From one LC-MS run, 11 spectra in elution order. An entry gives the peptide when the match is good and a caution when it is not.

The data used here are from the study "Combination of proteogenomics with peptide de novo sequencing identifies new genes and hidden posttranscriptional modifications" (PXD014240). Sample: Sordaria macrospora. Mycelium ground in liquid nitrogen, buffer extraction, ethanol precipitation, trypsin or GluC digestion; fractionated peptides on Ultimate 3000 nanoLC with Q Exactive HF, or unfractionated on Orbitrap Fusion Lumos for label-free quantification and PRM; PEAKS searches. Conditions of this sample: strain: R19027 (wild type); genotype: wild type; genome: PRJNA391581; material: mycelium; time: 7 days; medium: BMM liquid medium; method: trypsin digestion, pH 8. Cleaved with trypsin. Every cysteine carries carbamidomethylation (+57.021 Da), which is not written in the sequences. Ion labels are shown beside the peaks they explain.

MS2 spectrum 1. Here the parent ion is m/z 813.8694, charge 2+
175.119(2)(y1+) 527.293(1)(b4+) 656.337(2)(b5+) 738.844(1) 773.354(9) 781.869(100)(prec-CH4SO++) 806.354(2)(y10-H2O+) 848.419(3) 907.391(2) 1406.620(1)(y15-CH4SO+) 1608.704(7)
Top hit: RLQEEM(+15.99)YGGGGGGGSR
Reliability: low
Could also be: -
Observed mass: 1625.724 Da

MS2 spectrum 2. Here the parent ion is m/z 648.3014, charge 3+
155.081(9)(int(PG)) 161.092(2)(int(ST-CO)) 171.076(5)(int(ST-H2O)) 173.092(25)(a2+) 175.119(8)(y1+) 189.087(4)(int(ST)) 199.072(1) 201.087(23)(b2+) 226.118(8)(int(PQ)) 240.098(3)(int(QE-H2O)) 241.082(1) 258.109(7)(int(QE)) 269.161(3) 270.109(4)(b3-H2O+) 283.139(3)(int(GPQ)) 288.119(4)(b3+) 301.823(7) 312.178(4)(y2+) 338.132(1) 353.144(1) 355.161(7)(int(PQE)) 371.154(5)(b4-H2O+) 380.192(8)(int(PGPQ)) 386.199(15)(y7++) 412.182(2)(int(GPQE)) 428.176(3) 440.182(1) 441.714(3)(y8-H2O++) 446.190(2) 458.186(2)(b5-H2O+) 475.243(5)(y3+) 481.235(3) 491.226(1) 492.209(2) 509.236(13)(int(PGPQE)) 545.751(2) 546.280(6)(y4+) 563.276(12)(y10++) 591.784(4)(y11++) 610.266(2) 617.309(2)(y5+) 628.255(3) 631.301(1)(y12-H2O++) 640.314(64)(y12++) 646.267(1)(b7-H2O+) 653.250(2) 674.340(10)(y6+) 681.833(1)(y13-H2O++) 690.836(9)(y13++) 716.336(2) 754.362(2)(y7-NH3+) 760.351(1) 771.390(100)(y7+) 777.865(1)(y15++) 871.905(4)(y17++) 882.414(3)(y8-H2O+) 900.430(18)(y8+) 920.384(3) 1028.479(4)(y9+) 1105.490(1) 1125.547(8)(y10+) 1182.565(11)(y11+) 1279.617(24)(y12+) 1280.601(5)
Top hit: AESTSSTPGPQEPGAAYHR
Reliability: high
Could also be: -
Modifications: none
Intensity explained: 91%
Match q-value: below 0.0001
Observed mass: 1941.882 Da
Residues the ladder does not order: A1-E2

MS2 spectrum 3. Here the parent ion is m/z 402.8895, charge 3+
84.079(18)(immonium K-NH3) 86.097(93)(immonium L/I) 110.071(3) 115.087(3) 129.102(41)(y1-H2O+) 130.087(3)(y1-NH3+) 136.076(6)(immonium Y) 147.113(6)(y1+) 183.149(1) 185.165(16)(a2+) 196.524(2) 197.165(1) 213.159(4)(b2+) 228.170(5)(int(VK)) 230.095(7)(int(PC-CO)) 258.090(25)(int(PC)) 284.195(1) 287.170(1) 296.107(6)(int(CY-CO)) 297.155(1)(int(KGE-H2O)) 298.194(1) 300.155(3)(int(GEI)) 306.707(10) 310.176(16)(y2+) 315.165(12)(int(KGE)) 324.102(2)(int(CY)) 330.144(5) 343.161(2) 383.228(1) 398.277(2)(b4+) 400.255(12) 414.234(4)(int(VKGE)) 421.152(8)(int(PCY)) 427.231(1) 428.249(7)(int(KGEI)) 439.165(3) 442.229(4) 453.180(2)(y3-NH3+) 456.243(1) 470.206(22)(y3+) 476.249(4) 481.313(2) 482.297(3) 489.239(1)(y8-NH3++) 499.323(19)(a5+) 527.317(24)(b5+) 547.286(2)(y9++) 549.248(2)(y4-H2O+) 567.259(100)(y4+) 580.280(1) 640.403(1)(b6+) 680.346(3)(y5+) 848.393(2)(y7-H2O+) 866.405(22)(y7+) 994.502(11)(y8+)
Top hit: IVKGEIPCYK
Reliability: high
Could also be: -
Modifications: only the fixed ones
Intensity explained: 89%
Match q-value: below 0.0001
Observed mass: 1205.647 Da
Residues the ladder does not order: none

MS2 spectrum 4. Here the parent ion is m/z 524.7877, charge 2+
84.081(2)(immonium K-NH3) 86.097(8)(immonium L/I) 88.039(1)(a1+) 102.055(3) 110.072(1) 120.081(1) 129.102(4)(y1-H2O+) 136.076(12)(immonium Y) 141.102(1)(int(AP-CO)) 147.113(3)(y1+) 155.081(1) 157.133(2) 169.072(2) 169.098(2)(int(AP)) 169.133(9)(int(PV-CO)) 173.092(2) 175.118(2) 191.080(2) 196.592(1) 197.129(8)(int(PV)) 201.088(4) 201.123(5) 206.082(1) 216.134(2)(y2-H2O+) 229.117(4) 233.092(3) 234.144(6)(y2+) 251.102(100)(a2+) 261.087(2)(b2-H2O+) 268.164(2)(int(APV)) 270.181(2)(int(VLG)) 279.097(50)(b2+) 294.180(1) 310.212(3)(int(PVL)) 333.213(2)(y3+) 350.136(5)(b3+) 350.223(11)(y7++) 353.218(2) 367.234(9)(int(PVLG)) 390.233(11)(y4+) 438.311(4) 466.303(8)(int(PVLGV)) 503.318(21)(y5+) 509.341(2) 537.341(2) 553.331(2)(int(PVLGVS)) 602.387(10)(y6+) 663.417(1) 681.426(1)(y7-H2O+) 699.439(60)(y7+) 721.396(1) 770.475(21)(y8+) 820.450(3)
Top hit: DYAPVLGVSK
Reliability: high
Could also be: -
Modifications: none
Intensity explained: 88%
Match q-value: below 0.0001
Observed mass: 1047.561 Da
Residues the ladder does not order: D1-Y2

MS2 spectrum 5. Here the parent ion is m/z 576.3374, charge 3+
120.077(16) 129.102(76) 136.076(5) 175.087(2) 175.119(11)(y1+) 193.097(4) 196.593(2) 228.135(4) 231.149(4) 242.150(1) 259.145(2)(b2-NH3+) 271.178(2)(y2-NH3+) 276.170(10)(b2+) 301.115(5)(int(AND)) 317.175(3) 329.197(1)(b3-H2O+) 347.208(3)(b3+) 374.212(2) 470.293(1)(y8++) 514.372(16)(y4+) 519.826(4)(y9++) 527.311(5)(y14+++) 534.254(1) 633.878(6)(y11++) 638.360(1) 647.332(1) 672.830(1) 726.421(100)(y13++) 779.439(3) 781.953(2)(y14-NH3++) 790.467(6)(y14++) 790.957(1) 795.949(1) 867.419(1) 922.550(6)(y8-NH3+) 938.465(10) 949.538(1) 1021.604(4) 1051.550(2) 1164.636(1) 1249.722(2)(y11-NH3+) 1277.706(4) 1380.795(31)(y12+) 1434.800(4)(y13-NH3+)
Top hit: FKANDIVGRPDLILR
Reliability: high
Could also be: -
Modifications: none
Intensity explained: 59%
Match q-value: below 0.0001
Observed mass: 1725.990 Da
Residues the ladder does not order: D5-I6, G8-D11

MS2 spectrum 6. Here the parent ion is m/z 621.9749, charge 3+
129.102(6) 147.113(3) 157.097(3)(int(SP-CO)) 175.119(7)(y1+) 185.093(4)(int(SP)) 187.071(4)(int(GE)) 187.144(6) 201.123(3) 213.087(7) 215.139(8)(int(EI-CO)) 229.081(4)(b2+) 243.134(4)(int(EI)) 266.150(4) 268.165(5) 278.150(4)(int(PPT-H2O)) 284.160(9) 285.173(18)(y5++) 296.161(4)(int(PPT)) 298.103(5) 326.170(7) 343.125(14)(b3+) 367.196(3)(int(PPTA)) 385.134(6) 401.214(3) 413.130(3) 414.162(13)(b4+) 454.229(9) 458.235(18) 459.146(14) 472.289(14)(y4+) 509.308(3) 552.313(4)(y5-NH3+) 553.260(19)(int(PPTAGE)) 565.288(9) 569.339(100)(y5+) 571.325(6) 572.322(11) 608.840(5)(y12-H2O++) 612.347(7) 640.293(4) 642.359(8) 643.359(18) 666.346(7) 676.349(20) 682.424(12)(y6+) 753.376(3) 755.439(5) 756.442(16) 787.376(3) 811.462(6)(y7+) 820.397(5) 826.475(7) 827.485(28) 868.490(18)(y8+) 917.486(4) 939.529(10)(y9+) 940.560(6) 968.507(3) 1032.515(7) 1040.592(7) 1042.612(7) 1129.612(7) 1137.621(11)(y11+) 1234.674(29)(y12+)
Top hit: (+42.01)-ADNAESPPTAGEIPPVTR
Reliability: high
Could also be: -
Modifications: acetylation on the N-terminus
Intensity explained: 51%
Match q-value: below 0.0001
Observed mass: 1862.903 Da
Residues the ladder does not order: A1-D2, E5-S6, P8-T9, P15-T17
Probably mixed in: LSTIALALGPER (2+), giving b2+ 201.123, y3+ 401.214, y4+ 458.235, y6+ 642.359, y7+ 755.439, y8+ 826.475

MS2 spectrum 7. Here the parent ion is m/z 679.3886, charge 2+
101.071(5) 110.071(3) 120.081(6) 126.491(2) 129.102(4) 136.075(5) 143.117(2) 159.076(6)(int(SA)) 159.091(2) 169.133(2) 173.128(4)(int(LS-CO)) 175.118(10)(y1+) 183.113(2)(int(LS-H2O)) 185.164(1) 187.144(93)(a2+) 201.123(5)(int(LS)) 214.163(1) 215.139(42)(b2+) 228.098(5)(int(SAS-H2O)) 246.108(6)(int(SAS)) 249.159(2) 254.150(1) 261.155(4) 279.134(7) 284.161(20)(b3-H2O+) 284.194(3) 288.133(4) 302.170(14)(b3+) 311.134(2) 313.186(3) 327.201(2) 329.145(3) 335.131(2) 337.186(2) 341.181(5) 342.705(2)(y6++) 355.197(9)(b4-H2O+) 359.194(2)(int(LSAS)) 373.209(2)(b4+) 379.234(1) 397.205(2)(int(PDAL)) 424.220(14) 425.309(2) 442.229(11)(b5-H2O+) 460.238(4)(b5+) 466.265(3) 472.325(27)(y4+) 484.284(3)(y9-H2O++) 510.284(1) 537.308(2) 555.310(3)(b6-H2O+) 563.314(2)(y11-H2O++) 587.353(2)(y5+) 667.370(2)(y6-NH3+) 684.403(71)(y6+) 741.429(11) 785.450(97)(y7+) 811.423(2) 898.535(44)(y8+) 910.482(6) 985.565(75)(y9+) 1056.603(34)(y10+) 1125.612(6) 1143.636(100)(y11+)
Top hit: TLSASITPDALLR
Reliability: high
Could also be: -
Modifications: none
Intensity explained: 85%
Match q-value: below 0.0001
Observed mass: 1356.763 Da
Residues the ladder does not order: T1-L2, A10-L12

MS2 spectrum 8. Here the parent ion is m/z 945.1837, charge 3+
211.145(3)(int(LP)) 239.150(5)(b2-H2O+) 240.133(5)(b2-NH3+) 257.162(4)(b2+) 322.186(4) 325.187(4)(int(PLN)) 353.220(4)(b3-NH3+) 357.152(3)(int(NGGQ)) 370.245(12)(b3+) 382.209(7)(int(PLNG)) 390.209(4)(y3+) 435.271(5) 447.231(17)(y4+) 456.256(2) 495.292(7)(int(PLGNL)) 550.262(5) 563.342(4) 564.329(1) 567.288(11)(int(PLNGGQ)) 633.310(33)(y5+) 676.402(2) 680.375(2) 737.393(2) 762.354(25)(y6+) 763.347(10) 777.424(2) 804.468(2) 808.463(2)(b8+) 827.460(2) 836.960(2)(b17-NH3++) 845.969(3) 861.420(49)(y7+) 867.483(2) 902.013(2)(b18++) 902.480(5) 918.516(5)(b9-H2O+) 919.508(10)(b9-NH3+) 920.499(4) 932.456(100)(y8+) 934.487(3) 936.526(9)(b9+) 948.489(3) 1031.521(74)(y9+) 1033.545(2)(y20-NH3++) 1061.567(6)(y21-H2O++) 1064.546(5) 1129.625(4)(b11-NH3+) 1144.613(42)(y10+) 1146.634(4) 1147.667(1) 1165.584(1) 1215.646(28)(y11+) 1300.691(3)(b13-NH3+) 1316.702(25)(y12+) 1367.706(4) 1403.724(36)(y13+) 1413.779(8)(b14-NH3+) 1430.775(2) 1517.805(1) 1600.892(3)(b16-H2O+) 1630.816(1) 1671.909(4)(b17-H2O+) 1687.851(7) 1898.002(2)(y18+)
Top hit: QKLPLNGGQPLGNLSTALVAVEWGSQR
Reliability: high
Could also be: -
Modifications: none
Intensity explained: 86%
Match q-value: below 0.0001
Observed mass: 2832.529 Da
Residues the ladder does not order: Q1-K2, P4-G8, P10-L14, S25-R27

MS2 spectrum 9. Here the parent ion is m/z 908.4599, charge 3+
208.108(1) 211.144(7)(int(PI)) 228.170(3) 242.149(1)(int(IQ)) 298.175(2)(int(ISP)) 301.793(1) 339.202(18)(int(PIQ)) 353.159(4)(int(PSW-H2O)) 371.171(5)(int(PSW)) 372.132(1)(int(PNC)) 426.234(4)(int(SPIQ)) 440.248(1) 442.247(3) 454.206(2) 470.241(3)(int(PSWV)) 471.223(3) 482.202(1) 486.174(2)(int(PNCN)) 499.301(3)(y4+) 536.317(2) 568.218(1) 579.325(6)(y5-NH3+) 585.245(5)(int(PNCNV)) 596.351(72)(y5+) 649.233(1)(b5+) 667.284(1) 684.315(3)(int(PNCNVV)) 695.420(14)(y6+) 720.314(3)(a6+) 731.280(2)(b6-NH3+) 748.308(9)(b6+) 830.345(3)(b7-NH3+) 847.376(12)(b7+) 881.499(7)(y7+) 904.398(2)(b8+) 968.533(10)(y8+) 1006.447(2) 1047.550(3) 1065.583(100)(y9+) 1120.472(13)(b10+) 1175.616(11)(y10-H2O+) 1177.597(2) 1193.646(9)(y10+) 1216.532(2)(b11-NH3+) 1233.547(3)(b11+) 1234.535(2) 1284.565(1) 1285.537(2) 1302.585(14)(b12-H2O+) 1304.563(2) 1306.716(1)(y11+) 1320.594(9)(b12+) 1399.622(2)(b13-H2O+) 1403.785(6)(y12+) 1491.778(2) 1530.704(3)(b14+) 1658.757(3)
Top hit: YPNCNVVGTDISPIQPSWVPPNLR
Reliability: high
Could also be: -
Modifications: only the fixed ones
Intensity explained: 91%
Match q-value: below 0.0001
Observed mass: 2722.358 Da
Residues the ladder does not order: Y1-N5, T9-D10, P21-R24

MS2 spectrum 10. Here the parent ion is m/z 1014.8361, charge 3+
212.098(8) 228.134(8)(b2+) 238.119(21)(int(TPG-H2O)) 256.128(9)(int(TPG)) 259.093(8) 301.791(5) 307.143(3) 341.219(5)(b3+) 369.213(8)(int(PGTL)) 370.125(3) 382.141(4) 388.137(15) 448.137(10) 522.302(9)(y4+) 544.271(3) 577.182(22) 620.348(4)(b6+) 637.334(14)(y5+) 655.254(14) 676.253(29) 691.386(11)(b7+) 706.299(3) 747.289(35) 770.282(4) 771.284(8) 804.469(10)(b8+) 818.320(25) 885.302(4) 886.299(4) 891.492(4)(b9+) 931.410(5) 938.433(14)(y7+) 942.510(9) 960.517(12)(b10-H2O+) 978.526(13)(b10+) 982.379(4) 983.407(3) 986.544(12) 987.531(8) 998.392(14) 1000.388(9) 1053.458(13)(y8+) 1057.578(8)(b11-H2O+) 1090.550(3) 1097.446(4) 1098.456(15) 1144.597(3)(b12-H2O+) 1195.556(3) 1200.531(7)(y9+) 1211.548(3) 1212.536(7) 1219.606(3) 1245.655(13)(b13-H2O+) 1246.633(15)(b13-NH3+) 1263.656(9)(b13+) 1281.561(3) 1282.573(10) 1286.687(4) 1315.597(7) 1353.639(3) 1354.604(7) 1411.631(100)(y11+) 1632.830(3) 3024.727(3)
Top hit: NILAAHALSSPSTPGTLPNFDWDDFVTR
Reliability: high
Could also be: -
Modifications: none
Intensity explained: 47%
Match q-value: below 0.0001
Observed mass: 3041.486 Da
Residues the ladder does not order: N1-I2, A4-H6, P11-T13, P14-L17, P18-N19, W22-D23, F25-R28

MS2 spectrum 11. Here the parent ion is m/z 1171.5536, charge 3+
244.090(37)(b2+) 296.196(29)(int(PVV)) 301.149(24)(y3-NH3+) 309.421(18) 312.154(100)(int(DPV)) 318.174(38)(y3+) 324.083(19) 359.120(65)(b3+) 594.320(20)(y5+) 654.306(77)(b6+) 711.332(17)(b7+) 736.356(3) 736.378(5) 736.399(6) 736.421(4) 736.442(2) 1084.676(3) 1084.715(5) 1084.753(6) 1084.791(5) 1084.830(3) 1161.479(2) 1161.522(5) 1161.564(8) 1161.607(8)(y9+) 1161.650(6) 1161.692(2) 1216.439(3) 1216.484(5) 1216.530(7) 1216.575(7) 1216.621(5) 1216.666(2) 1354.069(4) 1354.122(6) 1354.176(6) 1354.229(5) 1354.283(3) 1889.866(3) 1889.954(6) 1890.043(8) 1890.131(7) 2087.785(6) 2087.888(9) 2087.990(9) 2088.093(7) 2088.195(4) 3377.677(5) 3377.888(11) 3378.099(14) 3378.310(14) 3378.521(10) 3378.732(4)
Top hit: DQDPVVGSGEVPVFGVDMWEHAYYLQYLNGK
Reliability: low
Could also be: -
Observed mass: 3511.639 Da